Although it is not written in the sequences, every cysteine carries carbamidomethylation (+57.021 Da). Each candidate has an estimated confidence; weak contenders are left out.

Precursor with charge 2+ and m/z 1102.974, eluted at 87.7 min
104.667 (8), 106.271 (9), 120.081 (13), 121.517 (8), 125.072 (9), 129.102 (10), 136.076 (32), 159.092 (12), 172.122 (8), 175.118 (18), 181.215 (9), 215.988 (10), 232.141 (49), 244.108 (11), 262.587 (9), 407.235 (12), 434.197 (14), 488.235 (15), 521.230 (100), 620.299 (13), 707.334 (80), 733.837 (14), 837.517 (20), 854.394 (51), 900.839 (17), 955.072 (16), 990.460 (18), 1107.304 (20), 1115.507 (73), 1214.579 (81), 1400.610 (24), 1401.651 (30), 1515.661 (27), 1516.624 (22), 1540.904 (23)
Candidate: WGLDM[+15.9949]ADGEVNFFSVSSDGR
Posterior probability: 0.90
Matched intensity: 61%
Bonds covered: 11 of 19
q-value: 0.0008
From protein: Uncharacterized protein, isoform B (Dmel\CG9313, A0A0B4LG18)
Protein's organism: Drosophila melanogaster
Neutral mass: 2203.933 Da
Residues whose order the peaks leave open: W1-G2, L3-A6, D7-E9, N11-F12, S17-D18
Peak assignments:
immonium F	120.081
immonium W	159.092
y1	175.118
y2	232.141
b2	244.108
y4	434.197
y5	521.230
y6	620.299
y7	707.334
y8	854.394
y10	1115.507
y11	1214.579
y14	1515.661

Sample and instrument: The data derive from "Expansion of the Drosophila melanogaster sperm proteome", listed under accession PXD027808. Species of origin: Drosophila melanogaster. The protein sample was treated with trypsin for digestion. Instrument | Q Exactive.